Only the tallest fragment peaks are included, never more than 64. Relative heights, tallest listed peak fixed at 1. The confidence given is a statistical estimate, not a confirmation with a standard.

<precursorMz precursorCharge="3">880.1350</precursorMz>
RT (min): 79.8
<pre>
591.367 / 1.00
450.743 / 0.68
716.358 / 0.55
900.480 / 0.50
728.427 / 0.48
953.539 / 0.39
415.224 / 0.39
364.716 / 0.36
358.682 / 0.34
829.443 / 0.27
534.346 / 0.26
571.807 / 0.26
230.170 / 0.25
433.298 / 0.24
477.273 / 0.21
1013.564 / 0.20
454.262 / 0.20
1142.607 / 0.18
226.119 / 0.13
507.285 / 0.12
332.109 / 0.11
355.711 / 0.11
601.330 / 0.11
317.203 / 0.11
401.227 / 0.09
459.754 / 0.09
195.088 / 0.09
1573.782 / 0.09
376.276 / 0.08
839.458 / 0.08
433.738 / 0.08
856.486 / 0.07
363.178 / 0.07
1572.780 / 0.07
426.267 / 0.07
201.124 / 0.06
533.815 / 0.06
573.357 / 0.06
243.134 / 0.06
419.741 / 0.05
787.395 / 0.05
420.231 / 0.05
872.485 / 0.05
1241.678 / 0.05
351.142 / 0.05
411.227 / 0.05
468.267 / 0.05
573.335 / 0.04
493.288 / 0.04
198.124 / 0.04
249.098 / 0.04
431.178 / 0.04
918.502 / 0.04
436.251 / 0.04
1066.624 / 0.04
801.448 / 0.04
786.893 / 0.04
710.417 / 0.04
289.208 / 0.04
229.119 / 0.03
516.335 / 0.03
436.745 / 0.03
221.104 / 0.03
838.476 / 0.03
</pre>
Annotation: {"195.088": "HG internal", "198.124": "PQ-CO internal", "201.124": "VT internal", "226.119": "PQ internal", "229.119": "DL internal", "230.170": "whole tag", "243.134": "IE internal", "289.208": "a1+", "317.203": "b1+", "332.109": "TDD internal", "355.711": "y5-H2O++", "358.682": "b4++", "363.178": "PQH internal", "364.716": "y5++", "376.276": "y1+", "415.224": "b5++", "419.741": "y6-H2O++", "420.231": "y6-NH3++", "426.267": "a2+", "431.178": "VTDD internal", "433.298": "y2+", "436.251": "b2-H2O+", "450.743": "b6++", "454.262": "b2+", "468.267": "y7-H2O++", "477.273": "y7++", "507.285": "b7++", "516.335": "y3-H2O+", "533.815": "y8++", "534.346": "y3+", "571.807": "b8++", "573.335": "a3+", "573.357": "y4-H2O+", "591.367": "y4+", "601.330": "b3+", "710.417": "y5-H2O+", "716.358": "b4+", "728.427": "y5+", "786.893": "b12++", "787.395": "b12++ M+1", "801.448": "a5+", "829.443": "b5+", "838.476": "y6-H2O+", "839.458": "y6-NH3+", "856.486": "y6+", "872.485": "a6+", "900.480": "b6+", "953.539": "y7+", "1013.564": "b7+", "1066.624": "y8+", "1142.607": "b8+", "1241.678": "b9+", "1572.780": "b12+", "1573.782": "b12+ M+1"}
Top candidate: [TMT6plex]-SHFDLAIEVTDDLPQHGTGK[TMT6plex], high
Modifications: a TMT 6/10/11-plex tag on the N-terminus and a TMT 6/10/11-plex tag on K20
Elemental formula: C111[13C]8H186N28[15N]2O37
Explained intensity: 94%
Protein match: GM14349p (anon-WO0153538.36, Q9VAC1)
Position in protein: 210-229
Protein's organism: Drosophila melanogaster
Order not fixed by the main ion series: T10-D12

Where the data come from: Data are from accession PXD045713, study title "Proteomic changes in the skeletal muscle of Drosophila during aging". Organism: Drosophila melanogaster. Sample conditions: run type: fraction series; strain: w1118; material: thorax (skeletal muscle), male; mixed conditions: age 1 week and 8 weeks; fraction: 12. Protein cleavage by trypsin. Instrument: Orbitrap Fusion; fragmentation: HCD.